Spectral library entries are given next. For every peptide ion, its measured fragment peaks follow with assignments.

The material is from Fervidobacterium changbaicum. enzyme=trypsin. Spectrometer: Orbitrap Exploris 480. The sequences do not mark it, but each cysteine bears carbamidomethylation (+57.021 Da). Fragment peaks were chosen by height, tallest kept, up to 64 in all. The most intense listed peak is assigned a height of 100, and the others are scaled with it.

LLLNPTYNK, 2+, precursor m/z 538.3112
120.0811	15	?
128.1073	3	?
129.1019	27	y1-H2O
130.0864	5	y1-NH3
136.0755	28	imm. Y
143.1182	2	?
147.1121	11	y1
157.1322	2	?
171.1134	4	?
173.1283	100	?
175.1193	8	?
178.0533	3	?
181.0978	2	?
183.1133	5	?
185.1645	3	?
193.0974	7	?
199.1074	3	?
199.1583	3	?
199.1807	38	a2
200.1392	4	?
201.1232	21	?
202.1239	3	?
215.1387	3	?
218.1503	2	?
226.5585	29	?
227.1747	22	b2
228.1343	7	?
237.1238	6	?
242.1489	4	?
261.1580	5	y2
265.1190	3	?
272.1711	3	?
275.1716	12	?
276.1022	3	?
283.1399	3	?
295.1397	4	?
296.1276	2	?
299.0609	4	?
301.0583	5	?
310.1727	3	?
319.1407	4	?
340.1541	4	?
388.2531	11	?
417.0312	2	?
424.2194	7	y3
476.2110	3	internal NPTY
486.2198	4	?
498.3022	3	?
499.2846	6	?
516.3168	4	?
599.2958	4	?
604.2998	3	y5-H2O
607.8109	2	?
622.3198	24	y5
629.3939	5	?
630.3897	3	?
736.3613	8	y6
744.4247	6	?
847.4148	3	?
849.4438	13	y7
855.4662	3	?
871.4153	2	?
873.4670	23	?
1015.5595	5	?
Probability correct: 99%